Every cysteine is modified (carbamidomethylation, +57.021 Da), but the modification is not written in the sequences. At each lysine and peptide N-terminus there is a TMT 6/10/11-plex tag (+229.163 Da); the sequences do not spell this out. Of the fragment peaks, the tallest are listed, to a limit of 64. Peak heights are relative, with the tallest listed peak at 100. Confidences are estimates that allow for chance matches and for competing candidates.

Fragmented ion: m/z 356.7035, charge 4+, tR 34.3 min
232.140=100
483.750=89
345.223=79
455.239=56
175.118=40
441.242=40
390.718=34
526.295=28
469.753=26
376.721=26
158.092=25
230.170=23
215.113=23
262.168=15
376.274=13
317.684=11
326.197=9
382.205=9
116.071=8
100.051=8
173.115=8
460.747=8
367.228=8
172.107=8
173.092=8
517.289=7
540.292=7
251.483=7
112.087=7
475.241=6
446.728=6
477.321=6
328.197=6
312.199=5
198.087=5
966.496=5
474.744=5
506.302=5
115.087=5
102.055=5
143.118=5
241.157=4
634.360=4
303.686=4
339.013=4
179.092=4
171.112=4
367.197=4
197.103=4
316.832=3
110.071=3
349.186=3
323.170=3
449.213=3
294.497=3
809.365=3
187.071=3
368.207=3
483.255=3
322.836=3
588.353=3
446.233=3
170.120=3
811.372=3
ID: HRQEEGLLGR
Conf.: confident
Not ruled out: none close
PTMs: only the fixed ones; Theoretical neutral mass: 1422.7894 Da; Intensity explained: 70%; Bonds covered: 9 of 9; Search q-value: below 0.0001; Neutral mass: 1422.785 Da; Order not shown by the fragments: none
Fragment assignments: immonium E 102.055; immonium H 110.071; immonium R-NH3 112.087; int. GL-CO 143.118; y1-NH3+ 158.092; int. GL 171.112; y3++ 173.115; y1+ 175.118; int. EG 187.071; y2-NH3+ 215.113; tag ion 230.170; y2+ 232.140; b2++ 262.168; b3-NH3++ 317.684; b6+++ 322.836; b6+++ iso1 323.170; b3++ 326.197; y3-NH3+ 328.197; y3+ 345.223; b1+ 367.228; b4-NH3++ 382.205; b4++ 390.718; b5-H2O++ 446.233; b5-NH3++ 446.728; b5++ 455.239; b6-H2O++ 474.744; b6-NH3++ 475.241; b6++ 483.750; b2-NH3+ 506.302; b7++ 540.292; b3-NH3+ 634.360; b6+ 966.496

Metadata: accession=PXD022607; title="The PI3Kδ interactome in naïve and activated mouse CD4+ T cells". The biological source of the sample is Mus musculus. Affinity purification of biotin-tagged PI3K p110δ from primary mouse CD4+ T cells, compared with control purifications from BirA-only mice, identifies the p110δ interactome. Purifications from unstimulated and TCR-stimulated cells were compared, and the interactome of naïve CD4+ T cells was compared with that of IL-2-expanded T cell blasts. Three independent experiments were TMT10plex-labelled and pooled. Experimental condition: material: CD4+ T cell blasts; extract: streptavidin affinity purification; mixed: p110δ-AviTag vs control pull-down, unstimulated vs TCR-stimulated. Enzymatic digestion was performed using trypsin. For these measurements the instrument was Q Exactive Plus and fragmentation was done by HCD.